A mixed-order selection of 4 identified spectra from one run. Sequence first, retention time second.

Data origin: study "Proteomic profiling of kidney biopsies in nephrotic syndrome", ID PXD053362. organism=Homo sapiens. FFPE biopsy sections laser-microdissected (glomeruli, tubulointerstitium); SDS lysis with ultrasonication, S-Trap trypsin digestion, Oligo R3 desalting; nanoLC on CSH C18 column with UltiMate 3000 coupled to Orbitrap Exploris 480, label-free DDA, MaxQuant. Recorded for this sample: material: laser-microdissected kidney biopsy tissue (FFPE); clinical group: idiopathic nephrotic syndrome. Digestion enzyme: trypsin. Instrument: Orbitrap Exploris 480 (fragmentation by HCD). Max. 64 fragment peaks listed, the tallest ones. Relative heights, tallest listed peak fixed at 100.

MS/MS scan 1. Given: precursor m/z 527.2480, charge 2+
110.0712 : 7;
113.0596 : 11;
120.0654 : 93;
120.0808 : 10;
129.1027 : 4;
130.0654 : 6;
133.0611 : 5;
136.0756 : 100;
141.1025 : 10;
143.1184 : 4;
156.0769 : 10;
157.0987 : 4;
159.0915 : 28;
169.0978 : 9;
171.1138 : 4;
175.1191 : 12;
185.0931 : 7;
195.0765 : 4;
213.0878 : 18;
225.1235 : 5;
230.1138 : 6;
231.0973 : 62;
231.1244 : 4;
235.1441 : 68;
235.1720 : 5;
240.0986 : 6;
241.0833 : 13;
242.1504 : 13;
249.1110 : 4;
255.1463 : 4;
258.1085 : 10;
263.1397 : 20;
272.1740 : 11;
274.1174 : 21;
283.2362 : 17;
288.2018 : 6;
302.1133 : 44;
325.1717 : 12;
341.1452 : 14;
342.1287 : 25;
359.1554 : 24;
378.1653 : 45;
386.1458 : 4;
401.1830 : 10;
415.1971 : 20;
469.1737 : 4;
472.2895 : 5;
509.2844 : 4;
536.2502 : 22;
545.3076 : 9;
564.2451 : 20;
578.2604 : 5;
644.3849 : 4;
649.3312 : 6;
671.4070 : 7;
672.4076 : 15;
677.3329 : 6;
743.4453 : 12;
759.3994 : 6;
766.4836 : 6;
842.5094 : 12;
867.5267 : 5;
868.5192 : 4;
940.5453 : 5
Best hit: YVDWIQET
Assignment confidence: very high, 98%
Peak assignments: y1 = 120.0654, immonium Y = 136.0756, immonium W = 159.0915, internal QE-CO = 230.1138, y2-H2O = 231.0973, a2 = 235.1441, internal QE-H2O = 240.0986, internal IQ = 242.1504, y2 = 249.1110, internal QE = 258.1085, b2 = 263.1397, internal DW-CO = 274.1174, internal DW = 302.1133, y3-H2O = 359.1554, b3 = 378.1653, internal VDW = 401.1830, internal DWI = 415.1971, a4 = 536.2502, b4 = 564.2451, a5 = 649.3312, b5 = 677.3329
tR = 67.9 min

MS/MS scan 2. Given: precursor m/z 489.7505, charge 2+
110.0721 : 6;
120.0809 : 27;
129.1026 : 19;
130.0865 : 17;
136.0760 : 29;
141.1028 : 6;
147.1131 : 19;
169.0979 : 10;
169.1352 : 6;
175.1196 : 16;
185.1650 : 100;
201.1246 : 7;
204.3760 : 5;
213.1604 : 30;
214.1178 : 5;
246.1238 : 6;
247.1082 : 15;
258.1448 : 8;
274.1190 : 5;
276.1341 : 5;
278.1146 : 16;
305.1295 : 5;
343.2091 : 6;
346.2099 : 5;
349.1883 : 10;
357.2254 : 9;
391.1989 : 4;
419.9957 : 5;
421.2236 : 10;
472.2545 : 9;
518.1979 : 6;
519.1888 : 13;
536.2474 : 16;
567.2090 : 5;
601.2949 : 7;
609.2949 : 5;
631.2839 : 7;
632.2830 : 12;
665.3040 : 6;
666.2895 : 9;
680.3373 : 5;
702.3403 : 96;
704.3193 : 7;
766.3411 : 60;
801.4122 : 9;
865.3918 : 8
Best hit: LVTEDVM[+15.9949]R
Assignment confidence: very high, 99%
Peak assignments: y1 = 175.1196, a2 = 185.1650, b2 = 213.1604, y2-NH3 = 305.1295, y3-CH4SO = 357.2254, y3 = 421.2236, y4-CH4SO = 472.2545, y4 = 536.2474, y5-CH4SO = 601.2949, y6-CH4SO = 702.3403, y6 = 766.3411, y7-CH4SO = 801.4122
tR = 29.9 min

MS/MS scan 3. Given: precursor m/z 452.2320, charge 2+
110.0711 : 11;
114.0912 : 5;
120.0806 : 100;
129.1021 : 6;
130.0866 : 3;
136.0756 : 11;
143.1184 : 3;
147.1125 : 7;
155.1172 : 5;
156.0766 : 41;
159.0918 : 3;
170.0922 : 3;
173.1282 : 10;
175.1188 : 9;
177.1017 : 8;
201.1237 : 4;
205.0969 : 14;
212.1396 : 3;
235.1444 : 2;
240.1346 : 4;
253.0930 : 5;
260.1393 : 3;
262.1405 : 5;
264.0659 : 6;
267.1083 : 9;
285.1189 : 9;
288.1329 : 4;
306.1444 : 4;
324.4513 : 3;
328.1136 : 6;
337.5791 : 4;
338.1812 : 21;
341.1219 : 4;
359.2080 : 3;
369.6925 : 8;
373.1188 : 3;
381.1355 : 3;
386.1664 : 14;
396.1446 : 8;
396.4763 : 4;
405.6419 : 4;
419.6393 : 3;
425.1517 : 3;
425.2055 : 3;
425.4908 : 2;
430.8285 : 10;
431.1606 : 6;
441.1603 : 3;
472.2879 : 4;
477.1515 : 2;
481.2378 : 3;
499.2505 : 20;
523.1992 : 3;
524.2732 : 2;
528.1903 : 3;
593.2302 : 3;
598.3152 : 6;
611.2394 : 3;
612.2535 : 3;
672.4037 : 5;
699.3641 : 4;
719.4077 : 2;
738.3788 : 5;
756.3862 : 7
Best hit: FGTVLTEH
Assignment confidence: very high, 99%
Peak assignments: immonium H = 110.0711, immonium F = 120.0806, y1 = 156.0766, internal TV-CO = 173.1282, a2 = 177.1017, internal TV = 201.1237, b2 = 205.0969, y2-H2O = 267.1083, y2 = 285.1189, b3-H2O = 288.1329, b3 = 306.1444, y7-H2O 2+ = 369.6925, y3 = 386.1664, y4-H2O = 481.2378, y4 = 499.2505, y5 = 598.3152, y6 = 699.3641, y7-H2O = 738.3788, y7 = 756.3862
tR = 40.4 min

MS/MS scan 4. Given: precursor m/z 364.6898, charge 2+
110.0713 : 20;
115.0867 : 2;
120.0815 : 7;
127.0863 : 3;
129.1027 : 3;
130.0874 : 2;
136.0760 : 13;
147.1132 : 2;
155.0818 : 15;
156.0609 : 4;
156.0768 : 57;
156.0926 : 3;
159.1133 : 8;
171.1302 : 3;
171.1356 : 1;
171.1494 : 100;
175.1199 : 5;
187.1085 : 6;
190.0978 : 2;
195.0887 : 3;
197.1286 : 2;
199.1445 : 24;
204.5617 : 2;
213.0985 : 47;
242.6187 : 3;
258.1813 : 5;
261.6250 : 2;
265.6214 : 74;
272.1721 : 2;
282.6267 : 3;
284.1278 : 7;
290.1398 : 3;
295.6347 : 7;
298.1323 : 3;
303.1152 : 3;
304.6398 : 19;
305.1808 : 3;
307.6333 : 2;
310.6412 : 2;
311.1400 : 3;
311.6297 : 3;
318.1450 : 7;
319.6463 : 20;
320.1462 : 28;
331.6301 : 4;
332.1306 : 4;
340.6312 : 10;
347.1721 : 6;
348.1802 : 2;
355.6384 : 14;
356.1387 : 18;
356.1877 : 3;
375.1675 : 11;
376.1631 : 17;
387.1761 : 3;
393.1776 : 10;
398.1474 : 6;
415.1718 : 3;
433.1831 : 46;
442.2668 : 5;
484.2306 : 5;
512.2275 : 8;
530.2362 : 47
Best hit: VVPGYGH
Assignment confidence: very high, 98%
Peak assignments: immonium H = 110.0713, internal PG-CO = 127.0863, immonium Y = 136.0760, internal PG = 155.0818, y1 = 156.0768, a2 = 171.1494, y2-H2O = 195.0887, internal VP = 197.1286, b2 = 199.1445, y2 = 213.0985, y5 2+ = 265.6214, internal PGY = 318.1450, internal PGYG = 375.1675, y3 = 376.1631, y4-H2O = 415.1718, y4 = 433.1831, y5 = 530.2362
tR = 27.7 min